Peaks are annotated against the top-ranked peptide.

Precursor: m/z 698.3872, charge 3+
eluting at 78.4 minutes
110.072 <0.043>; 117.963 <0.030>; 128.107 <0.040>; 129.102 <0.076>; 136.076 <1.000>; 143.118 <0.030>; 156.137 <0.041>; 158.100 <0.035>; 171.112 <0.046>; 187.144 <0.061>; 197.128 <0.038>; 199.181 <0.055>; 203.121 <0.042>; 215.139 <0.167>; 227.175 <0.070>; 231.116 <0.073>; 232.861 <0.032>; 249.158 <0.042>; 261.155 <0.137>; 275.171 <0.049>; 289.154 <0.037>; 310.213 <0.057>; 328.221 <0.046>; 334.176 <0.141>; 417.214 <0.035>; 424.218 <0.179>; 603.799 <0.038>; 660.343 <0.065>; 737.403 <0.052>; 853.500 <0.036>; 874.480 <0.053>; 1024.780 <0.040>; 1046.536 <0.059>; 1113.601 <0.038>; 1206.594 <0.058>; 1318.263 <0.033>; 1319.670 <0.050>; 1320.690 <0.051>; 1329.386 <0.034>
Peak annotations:
110.072,Imm-H
129.102,y1-H2O
136.076,Imm-Y
143.118,a2
171.112,b2
187.144,internal LT-CO
197.128,internal LT-H2O
199.181,internal LI-CO
215.139,internal LT
227.175,internal LI
261.155,y3
310.213,internal LTL-H2O
328.221,internal LTL
334.176,b3
424.218,y4
603.799,y11 2+
660.343,y12 2+
874.480,y8
1206.594,y11
1319.670,y12
Assignment: LGYLTLILC[Carbamidomethyl]TAHTLVYGGK
Match confidence: 90%
Lower-ranked matches: -
Modifications: carbamidomethylation on C9
Elemental formula: C97H157N23O26S
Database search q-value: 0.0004
Protein's organism: Homo sapiens
Neutral mass: 2092.140 Da

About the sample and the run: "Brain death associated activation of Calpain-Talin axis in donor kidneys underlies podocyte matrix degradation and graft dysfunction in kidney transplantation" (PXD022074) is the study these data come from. Organism(s): Homo sapiens. Biopsies homogenised in RIPA with inhibitors; pools of five per outcome separated by SDS-PAGE, lanes cut into horizontal slices, in-gel reduction, alkylation and trypsin digestion; nano-UHPLC-MS/MS on Q Exactive HF, label-free. Experimental condition: run type: fraction series; material: kidney cortex biopsy, pooled; fraction: gel slice 14. The digest was prepared with trypsin. MS/MS acquired on Q Exactive HF.